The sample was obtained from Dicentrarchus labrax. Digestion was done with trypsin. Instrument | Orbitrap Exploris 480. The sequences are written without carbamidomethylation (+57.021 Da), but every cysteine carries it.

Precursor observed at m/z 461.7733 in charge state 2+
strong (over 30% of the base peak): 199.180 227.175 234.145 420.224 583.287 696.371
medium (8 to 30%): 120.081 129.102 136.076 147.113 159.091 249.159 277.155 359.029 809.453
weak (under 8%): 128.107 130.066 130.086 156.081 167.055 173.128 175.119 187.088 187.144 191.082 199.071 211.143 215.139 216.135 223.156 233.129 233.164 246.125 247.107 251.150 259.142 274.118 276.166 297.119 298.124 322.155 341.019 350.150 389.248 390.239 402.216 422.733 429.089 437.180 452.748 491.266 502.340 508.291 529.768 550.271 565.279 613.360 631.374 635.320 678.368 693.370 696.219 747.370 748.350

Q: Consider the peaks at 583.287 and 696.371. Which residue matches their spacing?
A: The gap comes to 113.084. The residue that fits is leucine or isoleucine (L/I), residue mass 113.084.

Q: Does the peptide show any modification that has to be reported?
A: None to report.

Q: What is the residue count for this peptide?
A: 7 residues.

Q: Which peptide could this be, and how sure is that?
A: LLIYWSK (99%)

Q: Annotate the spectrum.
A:
m/z 129.10: y1-H2O+
m/z 130.09: y1-NH3+
m/z 136.08: immonium Y
m/z 147.11: y1+
m/z 159.09: immonium W
m/z 199.18: a2+
m/z 216.14: y2-H2O+
m/z 227.18: b2+
m/z 234.15: y2+
m/z 246.13: int(WS-CO)
m/z 249.16: int(IY-CO)
m/z 274.12: int(WS)
m/z 277.16: int(IY)
m/z 322.16: int(YW-CO)
m/z 350.15: int(YW)
m/z 390.24: int(LIY)
m/z 402.22: y3-H2O+
m/z 420.22: y3+
m/z 437.18: int(YWS)
m/z 565.28: y4-H2O+
m/z 583.29: y4+
m/z 696.37: y5+
m/z 809.45: y6+

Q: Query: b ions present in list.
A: b2.

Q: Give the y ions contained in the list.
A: y1, y2, y3, y4, y5 and y6.

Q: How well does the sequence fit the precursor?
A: Computed m/z 461.7735, giving -0.4 ppm error.